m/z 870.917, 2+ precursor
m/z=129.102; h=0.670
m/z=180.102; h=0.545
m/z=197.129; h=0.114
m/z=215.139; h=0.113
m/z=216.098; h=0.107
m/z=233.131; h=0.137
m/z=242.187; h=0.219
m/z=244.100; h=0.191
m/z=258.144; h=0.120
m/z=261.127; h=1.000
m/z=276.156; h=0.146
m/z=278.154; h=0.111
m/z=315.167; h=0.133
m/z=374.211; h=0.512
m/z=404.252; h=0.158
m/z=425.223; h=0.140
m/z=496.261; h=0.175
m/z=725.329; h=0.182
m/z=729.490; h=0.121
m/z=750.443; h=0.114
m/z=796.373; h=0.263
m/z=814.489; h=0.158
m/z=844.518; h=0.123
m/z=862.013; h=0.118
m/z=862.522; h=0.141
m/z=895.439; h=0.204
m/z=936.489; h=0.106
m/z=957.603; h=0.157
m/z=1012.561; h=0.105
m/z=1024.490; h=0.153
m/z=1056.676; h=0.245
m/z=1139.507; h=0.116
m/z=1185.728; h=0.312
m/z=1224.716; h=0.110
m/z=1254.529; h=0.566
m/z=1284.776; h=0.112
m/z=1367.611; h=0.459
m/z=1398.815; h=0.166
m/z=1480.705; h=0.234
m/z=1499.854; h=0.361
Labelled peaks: y1-H2O 129.102, b2-CH4SO 197.129, a2 233.131, b2 261.127, y2 278.154, b3 374.211, y3 425.223, y4 496.261, y6 725.329, y7 796.373, y8 895.439, y9 1024.490, y10 1139.507, y11 1254.529, y12 1367.611, y13 1480.705
Proposed peptides:
  IM[Oxidation]IIDDEVANDAFMK - very high
PTMs: oxidation on M2
Formula: C75H121N17O26S2
Matched intensity: 55%
Bond coverage: 11 of 14
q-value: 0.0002
Protein match: PTS system sorbose subfamily IIB component (ANACAC_02670, B0MGF9)
Neutral mass: 1739.819 Da
Probably mixed in: LKTNVEVLDIVLKEK (2+, m/z 871.03): b2 242.187, y2 276.156, y3 404.252, y6 729.490, y7 844.518, y8 957.603, y9 1056.676, b11 1224.716, y11 1284.776, y12 1398.815

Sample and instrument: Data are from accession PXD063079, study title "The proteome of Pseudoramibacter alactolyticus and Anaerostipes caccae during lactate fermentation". Species in the dataset: Anaerostipes caccae and Pseudoramibacter alactolyticus. Proteins were cut into peptides with trypsin. These are HCD spectra acquired on Q Exactive.